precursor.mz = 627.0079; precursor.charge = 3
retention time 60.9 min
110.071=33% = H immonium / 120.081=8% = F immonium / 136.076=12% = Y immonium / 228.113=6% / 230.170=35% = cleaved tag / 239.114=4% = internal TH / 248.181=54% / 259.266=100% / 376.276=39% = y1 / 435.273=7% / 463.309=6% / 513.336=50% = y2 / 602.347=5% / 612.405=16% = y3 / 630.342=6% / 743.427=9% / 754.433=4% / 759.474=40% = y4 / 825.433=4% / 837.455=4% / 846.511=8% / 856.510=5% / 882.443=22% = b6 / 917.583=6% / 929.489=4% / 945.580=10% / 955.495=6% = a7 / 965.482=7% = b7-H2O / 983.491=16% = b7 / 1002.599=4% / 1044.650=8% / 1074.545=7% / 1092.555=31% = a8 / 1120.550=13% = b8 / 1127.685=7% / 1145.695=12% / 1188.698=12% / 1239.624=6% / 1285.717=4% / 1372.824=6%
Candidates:
1. (+229.16)-YSVSTDTHFVHK(+229.16) (99%)
Modifications: a TMT 6/10/11-plex tag on the N-terminus and a TMT 6/10/11-plex tag on K12
Elemental formula: C80[13C]8H133N19[15N]2O24
Calculated monoisotopic mass: 1878.0041 Da
Matched intensity: 52%
Bonds covered: 6 of 11
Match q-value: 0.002
Measured neutral mass: 1878.002 Da
Termini: one end was not made by the enzyme

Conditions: The biological source of the sample is Bacillus subtilis PY79. Sample details: strain: PY79; material: mature spores; extract: high pH reversed-phase peptide fraction; fraction: 5. Proteins were cut into peptides with trypsin. The instrument in this experiment was Orbitrap Fusion.